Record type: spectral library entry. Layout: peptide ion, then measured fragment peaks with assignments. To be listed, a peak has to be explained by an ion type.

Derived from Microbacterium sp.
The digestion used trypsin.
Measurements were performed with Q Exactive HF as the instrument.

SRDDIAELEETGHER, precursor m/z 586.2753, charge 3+
787.36 ... 100 [b7]
728.33 ... 47 [y6]
857.38 ... 40 [y7]
599.29 ... 38 [y5]
658.31 ... 38 [b6]
474.19 ... 30 [b4]
498.24 ... 18 [y4]
900.44 ... 15 [b8]
970.46 ... 14 [y8]
759.36 ... 13 [a7]
839.37 ... 12 [y7-H2O]
Match confidence: almost certain